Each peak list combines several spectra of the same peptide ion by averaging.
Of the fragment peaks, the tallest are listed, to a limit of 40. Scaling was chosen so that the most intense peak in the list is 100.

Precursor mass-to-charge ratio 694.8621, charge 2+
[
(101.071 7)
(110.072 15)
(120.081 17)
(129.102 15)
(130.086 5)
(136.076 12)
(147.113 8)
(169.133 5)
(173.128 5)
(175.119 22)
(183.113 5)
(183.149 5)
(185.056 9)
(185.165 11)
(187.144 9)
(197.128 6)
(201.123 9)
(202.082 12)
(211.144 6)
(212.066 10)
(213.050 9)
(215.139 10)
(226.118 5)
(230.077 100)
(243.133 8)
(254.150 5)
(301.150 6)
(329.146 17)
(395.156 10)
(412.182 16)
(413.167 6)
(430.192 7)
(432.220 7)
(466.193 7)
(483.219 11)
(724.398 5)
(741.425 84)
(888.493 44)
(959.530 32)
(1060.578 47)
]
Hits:
1) DNVTAFPLVQER - very high
Formula: C61H97N17O20
Calculated monoisotopic mass: 1387.7096 Da
Matched intensity: 78%
From protein: Phosphatidylglycerophosphatase C (pgpC, P0AD42)
Position in protein: 92-103
Taxon: Escherichia coli
Explained peaks:
175.119 → y1
432.220 → y3
741.425 → y6
888.493 → y7
959.530 → y8
1060.578 → y9
230.077 → b2
329.146 → b3
430.192 → b4
724.398 → y6-NH3
212.066 → b2-H2O
213.050 → b2-NH3
412.182 → b4-H2O
413.167 → b4-NH3
483.219 → b5-H2O
202.082 → a2
301.150 → a3
173.128 → int VT-CO
183.113 → int VT-H2O
183.149 → int PL-CO
201.123 → int VT
211.144 → int PL
101.071 → immonium Q
120.081 → immonium F

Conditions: The analysed material came from Escherichia coli. Fragmentation method: HCD.